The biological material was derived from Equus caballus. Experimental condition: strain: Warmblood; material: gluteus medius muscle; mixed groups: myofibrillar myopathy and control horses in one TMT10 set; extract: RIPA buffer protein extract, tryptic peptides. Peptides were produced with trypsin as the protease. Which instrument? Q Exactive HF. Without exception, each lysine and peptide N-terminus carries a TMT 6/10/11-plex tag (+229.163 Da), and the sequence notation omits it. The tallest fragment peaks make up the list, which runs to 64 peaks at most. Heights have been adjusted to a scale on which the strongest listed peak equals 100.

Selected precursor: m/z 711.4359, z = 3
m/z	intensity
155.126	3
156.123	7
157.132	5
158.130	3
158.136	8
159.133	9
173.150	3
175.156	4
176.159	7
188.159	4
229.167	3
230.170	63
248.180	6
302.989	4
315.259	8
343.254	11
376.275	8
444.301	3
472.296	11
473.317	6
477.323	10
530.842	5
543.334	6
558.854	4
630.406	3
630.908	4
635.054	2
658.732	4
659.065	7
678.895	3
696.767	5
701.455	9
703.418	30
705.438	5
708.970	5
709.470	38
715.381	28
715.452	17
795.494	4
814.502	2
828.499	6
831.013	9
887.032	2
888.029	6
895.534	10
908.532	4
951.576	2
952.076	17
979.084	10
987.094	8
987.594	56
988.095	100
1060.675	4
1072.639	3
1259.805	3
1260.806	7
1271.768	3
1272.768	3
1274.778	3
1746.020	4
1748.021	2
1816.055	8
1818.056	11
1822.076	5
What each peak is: y1 +K at 376.275; y2 +T at 477.323; y4 +PE at 703.418; y5 +K at 1060.675; y5^2 at 530.842; y6^2 +K at 709.470; y8^2 +GD at 795.494; y9^2 +A at 831.013; y10^2 +E at 895.534; b1 +L at 343.254; b2 +E at 472.296; b3 +A at 543.334; b5 +GD at 715.381; b6 +K at 1072.639; b7^2 +K at 715.452; b9^2 +PE at 828.499; a1 at 315.259; a2 at 444.301; precursor-18^3 at 705.438; intact tag at 230.170
Proposed sequence: LEAGDKKPETK (confidence 99%)
Chemical formula: C84[13C]16H170N18[15N]4O27 | Theoretical neutral mass: 2131.3024 Da | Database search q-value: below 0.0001 | Precursor neutral mass: 2131.286 Da